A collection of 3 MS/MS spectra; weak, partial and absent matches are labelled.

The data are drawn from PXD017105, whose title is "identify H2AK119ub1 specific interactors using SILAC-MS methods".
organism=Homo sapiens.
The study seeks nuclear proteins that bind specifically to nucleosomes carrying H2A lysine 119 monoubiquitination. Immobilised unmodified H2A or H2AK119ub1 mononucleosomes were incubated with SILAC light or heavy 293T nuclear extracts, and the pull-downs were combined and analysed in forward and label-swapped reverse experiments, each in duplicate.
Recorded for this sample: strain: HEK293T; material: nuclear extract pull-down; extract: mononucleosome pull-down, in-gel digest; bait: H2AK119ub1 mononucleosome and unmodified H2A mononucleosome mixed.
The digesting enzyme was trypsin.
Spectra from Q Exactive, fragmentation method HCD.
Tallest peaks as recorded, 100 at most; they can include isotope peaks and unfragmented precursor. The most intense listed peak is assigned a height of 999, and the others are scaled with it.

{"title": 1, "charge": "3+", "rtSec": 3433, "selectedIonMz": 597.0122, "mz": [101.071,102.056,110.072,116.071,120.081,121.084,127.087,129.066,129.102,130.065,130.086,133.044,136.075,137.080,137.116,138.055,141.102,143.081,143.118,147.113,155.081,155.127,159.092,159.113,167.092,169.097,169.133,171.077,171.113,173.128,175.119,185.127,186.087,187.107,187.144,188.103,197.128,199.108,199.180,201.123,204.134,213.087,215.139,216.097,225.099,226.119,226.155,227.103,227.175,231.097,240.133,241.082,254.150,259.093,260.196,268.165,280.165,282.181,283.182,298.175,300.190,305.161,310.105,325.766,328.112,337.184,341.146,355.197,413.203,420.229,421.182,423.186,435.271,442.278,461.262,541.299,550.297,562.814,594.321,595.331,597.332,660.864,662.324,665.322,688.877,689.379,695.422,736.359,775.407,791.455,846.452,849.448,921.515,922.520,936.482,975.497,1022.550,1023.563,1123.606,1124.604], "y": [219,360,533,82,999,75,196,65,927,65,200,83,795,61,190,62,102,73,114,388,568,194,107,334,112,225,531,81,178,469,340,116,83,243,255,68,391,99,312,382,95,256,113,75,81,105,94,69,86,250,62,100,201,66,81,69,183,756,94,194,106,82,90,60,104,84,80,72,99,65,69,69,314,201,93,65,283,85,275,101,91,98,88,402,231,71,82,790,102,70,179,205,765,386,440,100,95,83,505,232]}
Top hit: VSLLGPVTTPEH[Carbamidomethyl]QLLK
Match probability: 0.65
Other possibilities: VSLLGPVTTPE[Carbamidomethyl]HQLLK (0.10); something else (0.25)
Ions assigned, taking the likeliest candidate: {"147.113": "y1", "260.196": "y2", "187.144": "y3++", "695.422": "y5", "921.515": "y7", "461.262": "y7++", "1022.550": "y8", "1123.606": "y9", "688.877": "y12++", "187.107": "b2", "300.190": "b3", "129.102": "y1-H2O", "130.086": "y1-NH3", "169.097": "b2-H2O", "282.181": "b3-H2O", "159.113": "a2", "254.150": "int GPV", "268.165": "int LGP", "280.165": "int PVT-H2O", "298.175": "int PVT", "355.197": "int GPVT", "421.182": "int PEH[Carbamidomethyl]", "662.324": "int PEH[Carbamidomethyl]QL", "775.407": "int PEH[Carbamidomethyl]QLL", "101.071": "Imm-Q", "102.056": "Imm-E", "110.072": "Imm-H", "283.182": "b3-H2O isotope", "689.379": "y12++ isotope", "922.520": "y7 isotope", "1124.604": "y9 isotope"}

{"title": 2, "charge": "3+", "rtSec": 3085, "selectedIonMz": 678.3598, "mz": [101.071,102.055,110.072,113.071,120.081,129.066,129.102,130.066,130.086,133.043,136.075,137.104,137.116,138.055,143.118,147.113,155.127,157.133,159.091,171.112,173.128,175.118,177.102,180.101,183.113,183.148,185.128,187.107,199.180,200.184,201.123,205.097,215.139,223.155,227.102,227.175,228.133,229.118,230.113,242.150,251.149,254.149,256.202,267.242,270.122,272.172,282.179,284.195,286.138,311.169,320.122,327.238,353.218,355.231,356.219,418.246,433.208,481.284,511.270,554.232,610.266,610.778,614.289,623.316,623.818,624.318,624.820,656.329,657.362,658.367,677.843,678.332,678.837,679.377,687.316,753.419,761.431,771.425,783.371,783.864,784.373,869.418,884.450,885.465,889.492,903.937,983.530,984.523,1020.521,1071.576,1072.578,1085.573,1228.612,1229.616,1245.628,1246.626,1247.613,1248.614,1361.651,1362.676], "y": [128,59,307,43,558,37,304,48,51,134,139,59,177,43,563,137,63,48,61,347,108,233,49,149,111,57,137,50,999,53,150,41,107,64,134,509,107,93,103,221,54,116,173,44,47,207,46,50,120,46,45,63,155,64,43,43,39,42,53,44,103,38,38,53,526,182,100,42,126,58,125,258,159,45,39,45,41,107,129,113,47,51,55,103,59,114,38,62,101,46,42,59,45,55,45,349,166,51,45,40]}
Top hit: ILAGLGFDPEMQNR[Label:13C(6)15N(4)]PTQK[Label:13C(6)15N(2)]
Match probability: 0.99
Precursor mass error: +2.2 ppm | Protein match: ATP-binding cassette sub-family F member 1 (ABCF1, Q8NE71) | Position in protein: 434-451 | Organism: Homo sapiens
Ions assigned: {"155.127": "y1", "481.284": "y4", "761.431": "y6", "889.492": "y7", "1020.521": "y8", "1246.626": "y10", "623.818": "y10++", "1361.651": "y11", "783.371": "y13++", "903.937": "y16++", "227.175": "b2", "355.231": "b4", "137.116": "y1-H2O", "1228.612": "y10-H2O", "1229.616": "y10-NH3", "199.180": "a2", "327.238": "a4", "228.133": "int GLG", "242.150": "int LAG", "320.122": "int GFD", "433.208": "int LGFD", "101.071": "Imm-Q", "102.055": "Imm-E", "120.081": "Imm-F", "200.184": "a2 isotope", "624.318": "y10++ isotope", "624.820": "y10++ 2nd isotope"}

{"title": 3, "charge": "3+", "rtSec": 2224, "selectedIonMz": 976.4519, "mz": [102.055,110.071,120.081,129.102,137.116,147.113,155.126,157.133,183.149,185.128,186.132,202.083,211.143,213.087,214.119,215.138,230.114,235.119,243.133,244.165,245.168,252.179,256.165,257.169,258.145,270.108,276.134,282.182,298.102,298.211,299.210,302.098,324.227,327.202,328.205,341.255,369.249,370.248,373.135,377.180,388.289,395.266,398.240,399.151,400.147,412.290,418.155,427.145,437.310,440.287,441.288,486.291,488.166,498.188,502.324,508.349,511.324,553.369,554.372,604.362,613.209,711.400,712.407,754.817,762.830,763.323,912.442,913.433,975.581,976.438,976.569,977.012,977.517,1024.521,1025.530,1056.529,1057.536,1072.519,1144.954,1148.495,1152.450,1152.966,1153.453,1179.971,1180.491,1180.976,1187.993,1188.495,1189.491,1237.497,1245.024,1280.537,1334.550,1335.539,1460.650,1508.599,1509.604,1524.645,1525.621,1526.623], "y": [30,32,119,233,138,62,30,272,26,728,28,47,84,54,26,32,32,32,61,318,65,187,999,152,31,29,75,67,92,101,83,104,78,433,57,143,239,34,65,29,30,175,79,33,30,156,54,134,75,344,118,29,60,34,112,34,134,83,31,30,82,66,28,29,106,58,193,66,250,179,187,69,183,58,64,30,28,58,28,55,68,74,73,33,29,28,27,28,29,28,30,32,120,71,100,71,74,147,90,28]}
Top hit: LAALALASSENSSSTPEEC[Carbamidomethyl]EEM[Oxidation]SEK[Label:13C(6)15N(2)]PK[Label:13C(6)15N(2)]
Match probability: 0.90
Precursor mass error: -1.9 ppm | Protein match: Nucleolar protein 56 (NOP56, O00567) | Position in protein: 454-480 | Organism: Homo sapiens
Ions assigned: {"155.126": "y1", "252.179": "y2", "388.289": "y3", "604.362": "y5", "1524.645": "y12", "762.830": "y12++", "1187.993": "y21++", "185.128": "b2", "256.165": "b3", "369.249": "b4", "440.287": "b5", "553.369": "b6", "137.116": "y1-H2O", "1280.537": "y10-H2O", "1460.650": "y12-CH4SO", "1024.521": "b11-NH3", "157.133": "a2", "341.255": "a4", "412.290": "a5", "298.211": "int LAL", "327.202": "int AALA", "418.155": "int SSEN", "102.055": "Imm-E", "186.132": "b2 isotope", "257.169": "b3 isotope", "328.205": "int AALA isotope", "441.288": "b5 isotope", "554.372": "b6 isotope", "1025.530": "b11-NH3 isotope", "1188.495": "y21++ isotope"}